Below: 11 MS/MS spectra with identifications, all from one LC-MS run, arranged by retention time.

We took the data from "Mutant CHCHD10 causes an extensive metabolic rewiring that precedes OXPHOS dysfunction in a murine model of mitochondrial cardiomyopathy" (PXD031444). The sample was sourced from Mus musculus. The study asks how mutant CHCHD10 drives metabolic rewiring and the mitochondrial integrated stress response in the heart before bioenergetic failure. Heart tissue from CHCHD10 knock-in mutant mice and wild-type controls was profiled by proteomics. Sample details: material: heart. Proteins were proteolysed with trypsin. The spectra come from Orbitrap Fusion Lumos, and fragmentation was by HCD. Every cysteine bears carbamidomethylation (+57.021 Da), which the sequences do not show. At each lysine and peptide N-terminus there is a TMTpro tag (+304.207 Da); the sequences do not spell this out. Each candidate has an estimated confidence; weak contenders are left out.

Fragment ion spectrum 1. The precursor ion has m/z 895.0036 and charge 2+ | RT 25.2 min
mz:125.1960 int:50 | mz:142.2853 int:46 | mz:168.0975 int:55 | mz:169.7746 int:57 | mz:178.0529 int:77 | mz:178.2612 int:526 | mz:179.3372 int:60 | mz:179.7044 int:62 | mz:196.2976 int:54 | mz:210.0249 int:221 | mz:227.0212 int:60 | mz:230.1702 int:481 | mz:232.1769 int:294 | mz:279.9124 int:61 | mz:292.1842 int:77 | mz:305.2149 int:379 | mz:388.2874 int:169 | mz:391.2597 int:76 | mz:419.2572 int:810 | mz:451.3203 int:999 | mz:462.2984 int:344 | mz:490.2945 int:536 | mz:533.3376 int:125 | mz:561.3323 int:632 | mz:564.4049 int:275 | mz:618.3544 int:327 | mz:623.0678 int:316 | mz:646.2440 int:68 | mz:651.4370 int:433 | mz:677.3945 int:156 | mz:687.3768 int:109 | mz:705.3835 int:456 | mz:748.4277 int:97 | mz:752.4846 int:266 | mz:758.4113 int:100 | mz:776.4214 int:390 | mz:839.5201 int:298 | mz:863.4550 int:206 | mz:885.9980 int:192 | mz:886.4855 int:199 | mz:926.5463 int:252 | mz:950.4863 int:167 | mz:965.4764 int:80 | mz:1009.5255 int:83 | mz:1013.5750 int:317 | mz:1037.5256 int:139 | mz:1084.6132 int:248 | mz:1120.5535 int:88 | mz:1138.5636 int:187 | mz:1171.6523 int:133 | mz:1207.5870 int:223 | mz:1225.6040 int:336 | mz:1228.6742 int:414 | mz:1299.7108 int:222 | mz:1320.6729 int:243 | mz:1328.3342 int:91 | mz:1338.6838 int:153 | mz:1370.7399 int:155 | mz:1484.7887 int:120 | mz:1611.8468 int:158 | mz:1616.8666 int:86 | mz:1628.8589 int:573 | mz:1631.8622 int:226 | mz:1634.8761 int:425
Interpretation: NAAGSASSSTSLK, probability 0.99
Protein match: Titin (Ttn, A2ASS6) | Neutral mass: 1787.993 Da
Ion assignments: 305.21 [whole tag]; 391.26 [a1]; 419.26 [b1]; 451.32 [y1]; 462.30 [a2]; 490.29 [b2]; 533.34 [a3]; 561.33 [b3]; 564.40 [y2]; 618.35 [b4]; 651.44 [y3]; 677.39 [a5]; 687.38 [b5-H2O]; 705.38 [b5]; 748.43 [a6]; 752.48 [y4]; 758.41 [b6-H2O]; 776.42 [b6]; 839.52 [y5]; 863.46 [b7]; 886.00 [precursor-H2O(2+)]; 886.49 [precursor-NH3(2+)]; 926.55 [y6]; 950.49 [b8]; 1009.53 [a9]; 1013.58 [y7]; 1037.53 [b9]; 1084.61 [y8]; 1120.55 [b10-H2O]; 1138.56 [b10]; 1171.65 [y9]; 1207.59 [b11-H2O]; 1225.60 [b11]; 1228.67 [y10]; 1299.71 [y11]; 1320.67 [b12-H2O]; 1338.68 [b12]; 1370.74 [y12]

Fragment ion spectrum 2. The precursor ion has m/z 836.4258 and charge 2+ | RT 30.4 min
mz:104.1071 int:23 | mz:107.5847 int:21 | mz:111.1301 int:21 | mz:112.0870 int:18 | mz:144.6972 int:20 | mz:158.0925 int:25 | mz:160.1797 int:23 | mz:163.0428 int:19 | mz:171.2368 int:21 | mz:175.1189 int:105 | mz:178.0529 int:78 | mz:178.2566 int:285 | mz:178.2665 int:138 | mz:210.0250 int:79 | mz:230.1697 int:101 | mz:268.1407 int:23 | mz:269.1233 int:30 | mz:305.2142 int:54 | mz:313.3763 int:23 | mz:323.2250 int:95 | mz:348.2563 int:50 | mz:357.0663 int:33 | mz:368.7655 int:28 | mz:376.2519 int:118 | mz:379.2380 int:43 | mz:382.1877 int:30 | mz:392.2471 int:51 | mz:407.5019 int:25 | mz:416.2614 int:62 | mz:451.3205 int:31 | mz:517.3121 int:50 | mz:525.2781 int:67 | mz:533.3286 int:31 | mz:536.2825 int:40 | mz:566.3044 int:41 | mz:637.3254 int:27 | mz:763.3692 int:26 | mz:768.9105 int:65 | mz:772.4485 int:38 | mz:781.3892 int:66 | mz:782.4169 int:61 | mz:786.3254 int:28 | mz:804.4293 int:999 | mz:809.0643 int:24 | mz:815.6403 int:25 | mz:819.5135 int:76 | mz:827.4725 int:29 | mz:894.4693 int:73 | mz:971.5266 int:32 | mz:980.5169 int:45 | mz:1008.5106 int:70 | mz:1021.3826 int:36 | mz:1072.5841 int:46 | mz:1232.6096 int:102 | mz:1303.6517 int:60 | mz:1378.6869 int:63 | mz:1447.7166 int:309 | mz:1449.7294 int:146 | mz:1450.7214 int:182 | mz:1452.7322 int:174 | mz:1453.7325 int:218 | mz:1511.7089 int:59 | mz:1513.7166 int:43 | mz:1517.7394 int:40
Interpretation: ACTGSLNM[Oxidation]TLQR, probability 0.90
Protein match: PDZ and LIM domain protein 5 (Pdlim5, Q8CI51) | Neutral mass: 1670.837 Da
Ion assignments: 112.09 [immonium R-NH3]; 158.09 [y1-NH3]; 175.12 [y1]; 305.21 [whole tag]; 348.26 [a1]; 376.25 [b1]; 416.26 [y3]; 517.31 [y4]; 536.28 [b2]; 637.33 [b3]; 763.37 [b5-H2O]; 781.39 [b5]; 804.43 [precursor-CH4SO(2+)]; 827.47 [y7-CH4SO]; 894.47 [b6]; 971.53 [y9-CH4SO]; 980.52 [a7]; 1008.51 [b7]; 1232.61 [y11-CH4SO]

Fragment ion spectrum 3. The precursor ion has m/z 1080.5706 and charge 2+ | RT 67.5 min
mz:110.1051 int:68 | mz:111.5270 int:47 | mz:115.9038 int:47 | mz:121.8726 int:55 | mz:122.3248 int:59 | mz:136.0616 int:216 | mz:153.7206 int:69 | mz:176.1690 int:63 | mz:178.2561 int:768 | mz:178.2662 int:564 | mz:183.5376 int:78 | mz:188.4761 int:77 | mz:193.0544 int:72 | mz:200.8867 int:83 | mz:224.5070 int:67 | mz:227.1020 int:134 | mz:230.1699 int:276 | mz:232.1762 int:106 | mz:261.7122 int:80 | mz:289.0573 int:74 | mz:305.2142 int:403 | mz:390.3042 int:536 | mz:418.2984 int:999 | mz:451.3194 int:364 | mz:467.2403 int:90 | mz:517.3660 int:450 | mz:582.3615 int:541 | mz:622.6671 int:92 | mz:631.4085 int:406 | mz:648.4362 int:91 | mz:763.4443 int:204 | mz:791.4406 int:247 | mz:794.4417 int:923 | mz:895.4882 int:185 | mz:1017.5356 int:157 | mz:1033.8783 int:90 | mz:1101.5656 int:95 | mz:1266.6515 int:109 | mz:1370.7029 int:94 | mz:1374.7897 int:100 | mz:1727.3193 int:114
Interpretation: LVNCPETFTPDMK, probability 0.99
Protein match: Pyruvate dehydrogenase phosphatase regulatory subunit, mitochondrial (Pdpr, Q7TSQ8) | Neutral mass: 2159.127 Da
Ion assignments: 227.10 [internal PE]; 305.21 [whole tag]; 390.30 [a1]; 418.30 [b1]; 451.32 [y1]; 517.37 [b2]; 582.36 [y2]; 631.41 [b3]; 763.44 [a4]; 791.44 [b4]; 794.44 [y4]; 895.49 [y5]; 1017.54 [b6]; 1101.57 [b7-NH3]

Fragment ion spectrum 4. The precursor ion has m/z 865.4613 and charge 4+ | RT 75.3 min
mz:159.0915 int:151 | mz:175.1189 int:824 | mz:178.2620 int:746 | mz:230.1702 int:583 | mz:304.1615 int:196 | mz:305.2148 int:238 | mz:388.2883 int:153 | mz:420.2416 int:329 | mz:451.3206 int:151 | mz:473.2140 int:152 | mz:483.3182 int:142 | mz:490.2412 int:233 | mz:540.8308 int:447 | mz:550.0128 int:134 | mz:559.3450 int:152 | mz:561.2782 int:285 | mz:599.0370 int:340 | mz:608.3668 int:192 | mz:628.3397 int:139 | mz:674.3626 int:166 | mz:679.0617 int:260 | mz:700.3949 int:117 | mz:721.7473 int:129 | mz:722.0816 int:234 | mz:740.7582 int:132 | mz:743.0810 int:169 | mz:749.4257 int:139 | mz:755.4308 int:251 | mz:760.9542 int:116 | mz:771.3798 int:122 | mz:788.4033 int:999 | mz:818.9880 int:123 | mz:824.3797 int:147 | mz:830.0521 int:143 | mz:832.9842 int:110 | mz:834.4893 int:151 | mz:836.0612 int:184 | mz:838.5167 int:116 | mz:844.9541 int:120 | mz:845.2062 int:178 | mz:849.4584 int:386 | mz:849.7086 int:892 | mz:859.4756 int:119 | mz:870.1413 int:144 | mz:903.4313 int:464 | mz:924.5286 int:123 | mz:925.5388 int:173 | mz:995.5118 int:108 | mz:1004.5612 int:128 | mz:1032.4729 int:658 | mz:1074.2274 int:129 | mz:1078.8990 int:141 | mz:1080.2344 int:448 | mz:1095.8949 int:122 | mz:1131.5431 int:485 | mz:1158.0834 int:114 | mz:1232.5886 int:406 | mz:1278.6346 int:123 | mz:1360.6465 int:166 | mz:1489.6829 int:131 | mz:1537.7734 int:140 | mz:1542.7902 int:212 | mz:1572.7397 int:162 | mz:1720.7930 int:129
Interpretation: DKLDKYFM[Oxidation]EQTVEDNLAWER, probability 0.99
Protein match: Myomesin 2 (Myom2, Q14BI5) | Neutral mass: 3457.816 Da
Ion assignments: 159.09 [immonium W]; 175.12 [y1]; 304.16 [y2]; 305.21 [whole tag]; 420.24 [b1]; 473.21 [y3-NH3]; 483.32 [b3(2+)]; 490.24 [y3]; 540.83 [b4(2+)]; 559.35 [b6(3+)]; 561.28 [y4]; 608.37 [b7(3+)]; 674.36 [y5]; 700.39 [b9(3+)]; 743.08 [b10(3+)]; 771.38 [y6-NH3]; 788.40 [y6]; 838.52 [b6(2+)]; 849.46 [precursor-CH4SO(4+)]; 849.71 [precursor-CH4SO(4+) 13C]; 903.43 [y7]; 1032.47 [y8]; 1131.54 [y9]; 1232.59 [y10]; 1360.65 [y11]; 1489.68 [y12]

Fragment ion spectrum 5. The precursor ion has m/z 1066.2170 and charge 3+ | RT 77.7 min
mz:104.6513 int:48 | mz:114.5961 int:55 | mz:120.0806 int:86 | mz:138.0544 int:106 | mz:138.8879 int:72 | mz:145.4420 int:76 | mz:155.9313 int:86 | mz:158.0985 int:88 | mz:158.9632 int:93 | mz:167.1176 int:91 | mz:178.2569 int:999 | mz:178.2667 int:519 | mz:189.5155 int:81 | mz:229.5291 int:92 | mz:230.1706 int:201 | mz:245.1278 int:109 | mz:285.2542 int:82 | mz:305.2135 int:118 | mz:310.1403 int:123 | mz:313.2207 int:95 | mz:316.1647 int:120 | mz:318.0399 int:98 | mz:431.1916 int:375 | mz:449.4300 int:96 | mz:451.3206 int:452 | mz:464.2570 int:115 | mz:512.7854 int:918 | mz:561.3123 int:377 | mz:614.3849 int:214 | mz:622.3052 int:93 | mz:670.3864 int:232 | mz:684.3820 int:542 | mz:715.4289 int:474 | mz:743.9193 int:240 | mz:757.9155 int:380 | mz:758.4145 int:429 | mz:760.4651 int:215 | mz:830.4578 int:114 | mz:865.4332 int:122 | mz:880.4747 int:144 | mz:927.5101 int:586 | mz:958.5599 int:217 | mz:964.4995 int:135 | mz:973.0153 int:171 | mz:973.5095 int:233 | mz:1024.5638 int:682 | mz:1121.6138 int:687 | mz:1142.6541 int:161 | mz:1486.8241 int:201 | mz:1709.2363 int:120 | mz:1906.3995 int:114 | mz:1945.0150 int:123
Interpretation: VRAEPTPSPQFPFADMPPPDTYK, probability 0.90
Protein match: Titin (Ttn, A2ASS6) | Neutral mass: 3195.629 Da
Ion assignments: 120.08 [immonium F]; 245.13 [internal FP]; 305.21 [whole tag]; 310.14 [internal PPD]; 316.16 [internal PFA]; 431.19 [internal PFAD]; 451.32 [y1]; 464.26 [y5(2+)]; 512.79 [y6(2+)]; 561.31 [y7(2+)]; 614.38 [y2]; 684.38 [b10(2+)]; 715.43 [y3]; 757.92 [b11(2+)]; 758.41 [b11(2+) 13C]; 760.47 [b4]; 830.46 [y4]; 927.51 [y5]; 958.56 [b6]; 964.50 [b15-NH3(2+)]; 973.02 [b15(2+)]; 973.51 [b15(2+) 13C]; 1024.56 [y6]; 1121.61 [y7]; 1142.65 [b8]; 1945.02 [b15]

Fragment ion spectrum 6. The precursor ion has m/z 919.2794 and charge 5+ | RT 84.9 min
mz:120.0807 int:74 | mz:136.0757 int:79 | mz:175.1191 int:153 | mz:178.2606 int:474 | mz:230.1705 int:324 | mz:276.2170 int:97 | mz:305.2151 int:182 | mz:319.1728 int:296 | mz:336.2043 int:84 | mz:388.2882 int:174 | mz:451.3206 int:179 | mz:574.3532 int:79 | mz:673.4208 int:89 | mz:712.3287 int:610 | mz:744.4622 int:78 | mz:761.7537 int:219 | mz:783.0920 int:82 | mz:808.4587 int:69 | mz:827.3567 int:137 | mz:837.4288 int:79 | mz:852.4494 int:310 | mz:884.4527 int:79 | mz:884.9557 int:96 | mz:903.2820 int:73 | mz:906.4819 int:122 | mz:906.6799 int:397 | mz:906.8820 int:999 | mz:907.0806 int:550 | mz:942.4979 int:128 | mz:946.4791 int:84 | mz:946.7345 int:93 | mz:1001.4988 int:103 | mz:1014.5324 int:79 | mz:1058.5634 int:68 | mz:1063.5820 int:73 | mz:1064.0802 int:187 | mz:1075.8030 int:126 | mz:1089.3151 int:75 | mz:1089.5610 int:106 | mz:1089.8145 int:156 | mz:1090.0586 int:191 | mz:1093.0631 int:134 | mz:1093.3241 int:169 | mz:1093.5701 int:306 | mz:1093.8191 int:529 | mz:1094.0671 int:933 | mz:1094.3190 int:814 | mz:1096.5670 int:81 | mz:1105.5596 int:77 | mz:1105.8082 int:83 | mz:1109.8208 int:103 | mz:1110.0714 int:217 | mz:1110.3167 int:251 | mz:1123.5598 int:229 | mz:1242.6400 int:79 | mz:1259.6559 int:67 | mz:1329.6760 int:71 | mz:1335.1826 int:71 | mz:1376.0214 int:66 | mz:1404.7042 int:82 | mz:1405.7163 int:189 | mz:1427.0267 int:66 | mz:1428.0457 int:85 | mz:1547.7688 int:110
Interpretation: M[Oxidation]SVVAPVREEYADFKPFEQAWEVKDTYEGSR, probability 0.90
Protein match: Reticulon-4 (Rtn4, Q99P72) | Neutral mass: 4591.361 Da
Ion assignments: 120.08 [immonium F]; 136.08 [immonium Y]; 175.12 [y1]; 305.22 [whole tag]; 319.17 [y3]; 574.35 [b3-CH4SO]; 673.42 [b4-CH4SO]; 712.33 [y6]; 744.46 [b5-CH4SO]; 783.09 [b15(3+)]; 808.46 [b5]; 827.36 [y7]; 837.43 [y11(2+)]; 884.45 [b13(2+)]; 884.96 [b13(2+) 13C]; 906.48 [precursor-CH4SO(5+)]; 906.68 [precursor-CH4SO(5+) 13C]; 906.88 [precursor-CH4SO(5+) 13C2]; 907.08 [precursor-CH4SO(5+) 13C3]; 942.50 [y18(3+)]; 1001.50 [y14(2+)]; 1123.56 [y16(2+)]; 1242.64 [y8-NH3]; 1259.66 [y8]

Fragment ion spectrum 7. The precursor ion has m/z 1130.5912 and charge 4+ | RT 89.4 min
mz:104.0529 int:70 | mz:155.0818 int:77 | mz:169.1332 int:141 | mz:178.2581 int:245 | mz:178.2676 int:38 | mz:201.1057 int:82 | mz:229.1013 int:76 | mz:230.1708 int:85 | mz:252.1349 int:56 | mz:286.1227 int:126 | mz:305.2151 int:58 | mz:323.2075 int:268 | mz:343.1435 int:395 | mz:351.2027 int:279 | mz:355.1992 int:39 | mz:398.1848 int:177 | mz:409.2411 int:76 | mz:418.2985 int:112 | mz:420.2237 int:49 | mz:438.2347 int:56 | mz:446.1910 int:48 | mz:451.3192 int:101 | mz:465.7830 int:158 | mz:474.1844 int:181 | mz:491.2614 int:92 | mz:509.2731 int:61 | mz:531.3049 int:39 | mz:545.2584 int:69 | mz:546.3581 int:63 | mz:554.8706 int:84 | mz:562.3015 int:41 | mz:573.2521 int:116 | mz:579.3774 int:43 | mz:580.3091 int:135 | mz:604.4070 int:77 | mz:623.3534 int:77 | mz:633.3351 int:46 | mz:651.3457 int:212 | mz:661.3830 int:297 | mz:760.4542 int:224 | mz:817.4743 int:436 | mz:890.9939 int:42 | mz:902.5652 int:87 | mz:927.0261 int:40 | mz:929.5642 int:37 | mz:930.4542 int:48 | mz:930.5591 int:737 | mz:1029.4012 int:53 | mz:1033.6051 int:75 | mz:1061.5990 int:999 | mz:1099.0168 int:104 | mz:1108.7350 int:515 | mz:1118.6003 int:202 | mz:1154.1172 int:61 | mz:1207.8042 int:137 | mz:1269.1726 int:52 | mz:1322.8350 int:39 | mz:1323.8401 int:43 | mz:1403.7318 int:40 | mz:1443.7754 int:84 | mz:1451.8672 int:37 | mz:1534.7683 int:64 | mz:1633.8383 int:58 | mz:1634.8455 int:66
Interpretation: IQDVGLMPMGGMVPGPVSAAAPASEAAEEEDVPKQK, probability 0.90
Protein match: Large ribosomal subunit protein bL12m (Mrpl12, Q9DB15) | Neutral mass: 4518.336 Da
Ion assignments: 104.05 [immonium M]; 155.08 [internal PG]; 201.11 [internal MP-CO]; 229.10 [internal MP]; 252.13 [internal PGP]; 286.12 [internal PMG]; 305.22 [whole tag]; 343.14 [internal PMGG]; 351.20 [internal VPGP]; 355.20 [internal PVSA]; 418.30 [b1]; 438.23 [internal PGPVS]; 451.32 [y1]; 474.18 [internal PMGGM]; 509.27 [internal PGPVSA]; 546.36 [b2]; 554.87 [y4(2+)]; 573.25 [internal PMGGMV]; 579.38 [y2]; 604.41 [y5(2+)]; 661.38 [b3]; 760.45 [b4]; 817.47 [b5]; 890.99 [y10(2+)]; 902.57 [a6]; 930.56 [b6]; 1033.61 [a7]; 1061.60 [b7]; 1108.74 [y4]; 1118.60 [y15(2+)]; 1154.12 [y16(2+)]; 1207.80 [y5]; 1322.84 [y6]; 1323.84 [y6 13C]; 1403.73 [b11]; 1443.78 [y23(2+)]; 1451.87 [y7]; 1534.77 [b12]; 1633.84 [b13]; 1634.85 [b13 13C]

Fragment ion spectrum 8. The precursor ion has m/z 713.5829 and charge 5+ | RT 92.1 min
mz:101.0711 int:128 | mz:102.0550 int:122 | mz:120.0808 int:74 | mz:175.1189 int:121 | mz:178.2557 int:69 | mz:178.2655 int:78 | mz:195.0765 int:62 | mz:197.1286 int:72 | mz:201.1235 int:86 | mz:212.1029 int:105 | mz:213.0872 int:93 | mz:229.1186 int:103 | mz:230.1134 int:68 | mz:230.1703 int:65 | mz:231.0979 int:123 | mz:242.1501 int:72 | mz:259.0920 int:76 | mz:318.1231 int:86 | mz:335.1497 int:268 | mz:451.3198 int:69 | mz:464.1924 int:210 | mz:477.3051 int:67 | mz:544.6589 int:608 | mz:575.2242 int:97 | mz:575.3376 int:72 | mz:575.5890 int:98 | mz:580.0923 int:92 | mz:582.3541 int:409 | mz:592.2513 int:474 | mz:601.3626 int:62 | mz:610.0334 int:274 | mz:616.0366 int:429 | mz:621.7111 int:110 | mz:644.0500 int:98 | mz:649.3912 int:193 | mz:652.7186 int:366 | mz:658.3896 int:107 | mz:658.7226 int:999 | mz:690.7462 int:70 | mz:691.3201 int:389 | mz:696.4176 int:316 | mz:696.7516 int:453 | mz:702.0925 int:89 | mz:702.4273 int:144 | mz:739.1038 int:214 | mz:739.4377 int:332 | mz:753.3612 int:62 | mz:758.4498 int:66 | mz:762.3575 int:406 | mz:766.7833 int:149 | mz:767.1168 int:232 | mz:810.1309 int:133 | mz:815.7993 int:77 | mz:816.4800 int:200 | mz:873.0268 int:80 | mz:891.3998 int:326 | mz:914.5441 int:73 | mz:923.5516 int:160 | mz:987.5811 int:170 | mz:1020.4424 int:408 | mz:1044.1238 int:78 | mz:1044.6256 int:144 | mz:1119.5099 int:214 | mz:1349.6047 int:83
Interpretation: KKMESDLTQLQTEVEEAVQECR, probability 0.99
Protein match: Myosin-6 (Myh6, Q02566) | Neutral mass: 3562.878 Da
Ion assignments: 101.07 [immonium Q]; 102.06 [immonium E]; 175.12 [y1]; 201.12 [internal DL-CO]; 212.10 [internal TQ-H2O]; 213.09 [internal TE-H2O]; 229.12 [internal DL]; 230.11 [internal TQ]; 231.10 [internal TE]; 242.15 [internal QL]; 259.09 [internal EE]; 318.12 [y2-NH3]; 335.15 [y2]; 464.19 [y3]; 477.31 [b4(3+)]; 544.66 [b6(3+)]; 575.22 [y4-NH3]; 582.35 [b7(3+)]; 592.25 [y4]; 616.04 [b8(3+)]; 658.72 [b9(3+)]; 691.32 [y5]; 696.42 [b10(3+)]; 696.75 [b10(3+) 13C]; 739.10 [b11(3+)]; 739.44 [b11(3+) 13C]; 762.36 [y6]; 815.80 [b13(3+)]; 816.48 [b6(2+)]; 873.03 [b7(2+)]; 891.40 [y7]; 914.54 [b8-H2O(2+)]; 923.55 [b8(2+)]; 987.58 [b9(2+)]; 1020.44 [y8]; 1044.12 [b10(2+)]; 1044.63 [b10(2+) 13C]; 1119.51 [y9]; 1349.60 [y11]

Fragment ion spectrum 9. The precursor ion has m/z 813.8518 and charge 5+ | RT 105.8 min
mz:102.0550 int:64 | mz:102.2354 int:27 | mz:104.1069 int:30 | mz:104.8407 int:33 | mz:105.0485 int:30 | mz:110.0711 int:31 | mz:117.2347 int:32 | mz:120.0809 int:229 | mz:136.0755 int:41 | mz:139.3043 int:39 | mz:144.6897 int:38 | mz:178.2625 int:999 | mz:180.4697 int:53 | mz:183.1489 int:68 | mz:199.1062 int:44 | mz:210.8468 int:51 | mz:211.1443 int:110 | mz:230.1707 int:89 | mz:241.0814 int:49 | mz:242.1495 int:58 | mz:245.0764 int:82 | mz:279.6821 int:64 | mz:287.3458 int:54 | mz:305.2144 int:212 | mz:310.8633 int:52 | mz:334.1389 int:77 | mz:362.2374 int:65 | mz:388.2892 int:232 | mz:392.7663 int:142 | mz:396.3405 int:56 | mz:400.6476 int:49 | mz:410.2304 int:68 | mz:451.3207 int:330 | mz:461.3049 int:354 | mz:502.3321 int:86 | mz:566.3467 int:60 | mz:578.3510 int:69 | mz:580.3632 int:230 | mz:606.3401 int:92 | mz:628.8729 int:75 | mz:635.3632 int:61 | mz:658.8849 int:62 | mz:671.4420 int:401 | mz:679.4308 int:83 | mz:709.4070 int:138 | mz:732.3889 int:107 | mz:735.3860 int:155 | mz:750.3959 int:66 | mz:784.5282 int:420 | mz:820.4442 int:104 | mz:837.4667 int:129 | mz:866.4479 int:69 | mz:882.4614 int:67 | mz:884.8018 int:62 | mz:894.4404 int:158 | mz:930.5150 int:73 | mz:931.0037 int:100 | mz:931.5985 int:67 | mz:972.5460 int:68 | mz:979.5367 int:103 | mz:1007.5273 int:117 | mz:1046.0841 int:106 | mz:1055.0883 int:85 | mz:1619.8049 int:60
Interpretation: GVPIIFADELDDSKPPPSSSMPLILQEEK, probability 0.90
Protein match: Dystroglycan 1 (Dag1, Q62165) | Neutral mass: 4064.223 Da
Ion assignments: 102.06 [immonium E]; 120.08 [immonium F]; 305.21 [whole tag]; 334.14 [internal FAD]; 362.24 [b1]; 410.23 [y4-H2O(2+)]; 451.32 [y1]; 461.30 [b2]; 580.36 [y2]; 628.87 [y8-NH3(2+)]; 671.44 [b4]; 709.41 [y3]; 750.40 [internal DDSK]; 784.53 [b5]; 820.44 [y4-NH3]; 837.47 [y4]; 930.52 [y14(2+)]; 931.60 [b6]; 1046.08 [b14-H2O(2+)]; 1055.09 [b14(2+)]

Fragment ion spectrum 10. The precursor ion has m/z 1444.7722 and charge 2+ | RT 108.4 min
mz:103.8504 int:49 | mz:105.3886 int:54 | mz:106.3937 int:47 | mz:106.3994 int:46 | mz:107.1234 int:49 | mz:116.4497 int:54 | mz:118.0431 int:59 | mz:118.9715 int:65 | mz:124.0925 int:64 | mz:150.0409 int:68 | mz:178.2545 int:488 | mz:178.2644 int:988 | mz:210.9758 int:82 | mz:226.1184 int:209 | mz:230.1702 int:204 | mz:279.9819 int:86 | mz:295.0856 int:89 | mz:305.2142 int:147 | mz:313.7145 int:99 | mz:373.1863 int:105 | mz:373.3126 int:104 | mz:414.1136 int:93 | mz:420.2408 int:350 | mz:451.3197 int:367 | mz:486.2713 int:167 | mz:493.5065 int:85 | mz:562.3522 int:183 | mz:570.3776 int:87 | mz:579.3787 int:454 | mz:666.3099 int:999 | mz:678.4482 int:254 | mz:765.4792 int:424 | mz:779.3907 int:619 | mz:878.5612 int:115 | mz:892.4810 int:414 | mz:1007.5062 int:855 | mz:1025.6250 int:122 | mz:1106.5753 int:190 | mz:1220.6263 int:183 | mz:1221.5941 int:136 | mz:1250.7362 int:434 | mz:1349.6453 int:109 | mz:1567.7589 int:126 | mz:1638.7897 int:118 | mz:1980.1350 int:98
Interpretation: DMDLIDVNEAFAPQFLSVQK, probability 0.99
Protein match: 3-ketoacyl-CoA thiolase, mitochondrial (Acaa2, Q8BWT1) | Neutral mass: 2887.530 Da
Ion assignments: 226.12 [internal PQ]; 305.21 [whole tag]; 373.19 [internal PQF]; 420.24 [b1]; 451.32 [y1]; 486.27 [internal PQFL]; 562.35 [y2-NH3]; 579.38 [y2]; 666.31 [b3]; 678.45 [y3]; 765.48 [y4]; 779.39 [b4]; 878.56 [y5]; 892.48 [b5]; 1007.51 [b6]; 1025.63 [y6]; 1106.58 [b7]; 1220.63 [b8]; 1250.74 [y8]; 1349.65 [b9]; 1567.76 [b11]; 1638.79 [b12]

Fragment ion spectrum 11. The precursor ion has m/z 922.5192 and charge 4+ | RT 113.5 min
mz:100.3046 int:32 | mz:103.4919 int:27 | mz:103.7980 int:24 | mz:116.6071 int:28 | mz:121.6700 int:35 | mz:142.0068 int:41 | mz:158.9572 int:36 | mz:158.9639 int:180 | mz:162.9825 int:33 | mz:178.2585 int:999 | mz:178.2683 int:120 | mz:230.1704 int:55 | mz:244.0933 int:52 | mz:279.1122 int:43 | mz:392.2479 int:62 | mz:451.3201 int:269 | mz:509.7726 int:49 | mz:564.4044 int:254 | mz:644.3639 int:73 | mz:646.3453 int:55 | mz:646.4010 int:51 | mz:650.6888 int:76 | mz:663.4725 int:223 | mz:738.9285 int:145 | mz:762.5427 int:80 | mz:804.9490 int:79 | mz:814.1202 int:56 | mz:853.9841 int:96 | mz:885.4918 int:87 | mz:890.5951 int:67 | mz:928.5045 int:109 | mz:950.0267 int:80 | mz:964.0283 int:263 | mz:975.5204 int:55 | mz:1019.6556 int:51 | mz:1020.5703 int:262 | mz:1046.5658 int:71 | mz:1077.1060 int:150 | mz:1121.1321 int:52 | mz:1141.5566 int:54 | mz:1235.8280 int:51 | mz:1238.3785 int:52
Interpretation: SPASIEELRPLEAASAILSQADNEQVVLK, probability 0.90
Protein match: Guanine nucleotide-binding protein-like 3 (Gnl3, Q8CI11) | Neutral mass: 3686.048 Da
Ion assignments: 244.09 [internal NE]; 392.25 [b1]; 451.32 [y1]; 564.40 [y2]; 644.36 [b9(2+)]; 663.47 [y3]; 762.54 [y4]; 804.95 [b12-H2O(2+)]; 890.60 [y5]; 928.50 [b15(2+)]; 964.03 [b16(2+)]; 1019.66 [y6]; 1020.57 [b17(2+)]; 1077.11 [b18(2+)]